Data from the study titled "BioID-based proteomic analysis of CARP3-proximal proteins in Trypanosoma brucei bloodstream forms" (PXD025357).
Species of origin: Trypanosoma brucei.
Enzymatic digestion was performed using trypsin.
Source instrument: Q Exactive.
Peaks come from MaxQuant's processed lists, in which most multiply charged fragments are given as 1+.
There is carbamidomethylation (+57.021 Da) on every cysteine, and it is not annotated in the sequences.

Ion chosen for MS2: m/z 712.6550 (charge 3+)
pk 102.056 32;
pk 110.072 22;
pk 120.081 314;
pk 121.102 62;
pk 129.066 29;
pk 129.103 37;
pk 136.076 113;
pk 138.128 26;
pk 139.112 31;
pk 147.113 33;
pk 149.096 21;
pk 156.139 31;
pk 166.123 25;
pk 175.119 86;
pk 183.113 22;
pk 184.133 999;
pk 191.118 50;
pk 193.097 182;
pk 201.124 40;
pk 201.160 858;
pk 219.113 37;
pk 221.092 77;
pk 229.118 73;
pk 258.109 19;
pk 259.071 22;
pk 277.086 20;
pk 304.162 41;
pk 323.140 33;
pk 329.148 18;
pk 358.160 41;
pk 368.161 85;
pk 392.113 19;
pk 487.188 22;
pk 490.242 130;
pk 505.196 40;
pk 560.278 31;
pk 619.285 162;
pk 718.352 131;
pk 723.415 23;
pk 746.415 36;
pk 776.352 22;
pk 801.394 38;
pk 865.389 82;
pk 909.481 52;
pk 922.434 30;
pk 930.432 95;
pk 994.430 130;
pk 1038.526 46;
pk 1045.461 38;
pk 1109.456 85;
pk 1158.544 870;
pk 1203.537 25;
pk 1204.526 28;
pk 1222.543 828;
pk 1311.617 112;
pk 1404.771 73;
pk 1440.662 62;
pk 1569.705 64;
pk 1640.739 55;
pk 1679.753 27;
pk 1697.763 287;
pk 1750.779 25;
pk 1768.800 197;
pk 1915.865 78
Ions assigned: y(1) +K = 147.11 | y(6) = 746.42 | y(7) +Y = 909.48 | y(8) +E = 1038.53 | y(11) +GSE = 1311.62 | y(12) +E = 1440.66 | y(13) +E = 1569.71 | y(14) +A = 1640.74 | y(15) +G = 1697.76 | y(16) +A = 1768.80 | y(17) +F = 1915.87 | b(2) +GY = 221.09 | b(3) +F = 368.16 | y(1)-H2O = 129.10 | y(10)-NH3²⁺ = 619.29 | y(13)-H2O²⁺ = 776.35 | y(15)-H2O = 1679.75 | y(16)-H2O = 1750.78 | a(2) = 193.10 | int. GAE = 258.11 | int. AGAE = 329.15 | Imm-E = 102.06 | Imm-F = 120.08 | Imm-Y = 136.08
Match: GYFAGAEEGSEEYNSRLEK - 0.99
Modifications: none | Formula: C92H134N24O35 | Monoisotopic mass: 2134.9443 Da | Precursor mass error: -0.5 ppm | Explained intensity: 29% | Backbone bonds with an ion: 11 of 18 | Source protein: STI1 domain-containing protein (Tb06.4F7.320, Q585Z8) | Location: 103-121 | Organism: Trypanosoma brucei